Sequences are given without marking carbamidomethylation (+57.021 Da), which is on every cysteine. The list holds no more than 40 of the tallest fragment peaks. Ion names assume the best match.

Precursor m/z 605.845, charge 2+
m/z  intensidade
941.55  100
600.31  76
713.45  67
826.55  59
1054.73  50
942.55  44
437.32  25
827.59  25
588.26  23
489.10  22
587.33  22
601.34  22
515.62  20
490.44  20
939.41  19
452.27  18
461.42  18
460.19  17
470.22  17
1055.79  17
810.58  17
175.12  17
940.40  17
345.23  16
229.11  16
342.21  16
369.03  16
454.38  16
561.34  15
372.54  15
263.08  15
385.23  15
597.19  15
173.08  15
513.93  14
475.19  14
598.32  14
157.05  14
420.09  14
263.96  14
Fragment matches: {"175.12": "y1 +R", "437.32": "y3 +YV", "600.31": "y4 +Y", "713.45": "y5 +L", "826.55": "y6 +L", "941.55": "y7 +D", "1054.73": "y8 +L", "157.05": "b2 +GV", "385.23": "b4 +LD", "597.19": "parent-H2O++", "601.34": "y4 iso1", "827.59": "y6 iso1", "942.55": "y7 iso1", "1055.79": "y8 iso1"}
Putative peptide: GVLDLLYYVR, probability 99%
Calculated mass: 1209.6758 Da
Share of listed intensity explained: 55%
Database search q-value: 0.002
Precursor neutral mass: 1209.675 Da

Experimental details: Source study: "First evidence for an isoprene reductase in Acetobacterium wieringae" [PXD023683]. Experimental condition: organism: enrichment culture (Acetobacterium wieringae and Comamonas sp.); material: cells; medium: H2/bicarbonate minimal medium; treatment: isoprene; time: 10 days. Digest: trypsin. Precursors were fragmented using HCD; instrument: Orbitrap Fusion Lumos. Fragment m/z values are accurate only to about 0.5.